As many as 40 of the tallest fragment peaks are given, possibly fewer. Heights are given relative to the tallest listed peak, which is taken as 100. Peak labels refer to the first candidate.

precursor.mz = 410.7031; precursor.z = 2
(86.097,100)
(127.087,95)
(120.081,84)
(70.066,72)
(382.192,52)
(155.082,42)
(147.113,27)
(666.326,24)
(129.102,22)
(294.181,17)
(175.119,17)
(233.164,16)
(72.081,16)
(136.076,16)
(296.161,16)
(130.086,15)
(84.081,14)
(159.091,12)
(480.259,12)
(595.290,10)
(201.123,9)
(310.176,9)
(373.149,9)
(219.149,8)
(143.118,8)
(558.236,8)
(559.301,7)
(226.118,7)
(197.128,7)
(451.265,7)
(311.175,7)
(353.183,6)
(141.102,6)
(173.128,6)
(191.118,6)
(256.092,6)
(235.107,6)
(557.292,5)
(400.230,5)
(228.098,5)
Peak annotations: 70.066: imm P, 84.081: imm K-NH3, 120.081: imm F, 127.087: a2+, 129.102: y1-H2O+, 130.086: y1-NH3+, 147.113: y1+, 155.082: b2+, 159.091: imm W, 226.118: b3+, 294.181: y2+, 373.149: ADW internal, 382.192: y6++, 480.259: y3+, 595.290: y4+, 666.326: y5+
Leading candidate: GPADWFK, very high
Modifications: none
Elemental formula: C40H53N9O10
Calculated mass: 819.3915 Da
Precursor error: +0.1 ppm
From protein: Tetraspanin (PSYICH_LOCUS15397, A0A9P0GL36)
Taxon: Psylliodes chrysocephalus
Precursor neutral mass: 819.392 Da
Residues the ladder does not order: none

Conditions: Origin (species): Psylliodes chrysocephalus. The sample: material: whole body, adult females (pool of 4). The protein sample was treated with trypsin for digestion. Recorded with HCD fragmentation (instrument: Q Exactive).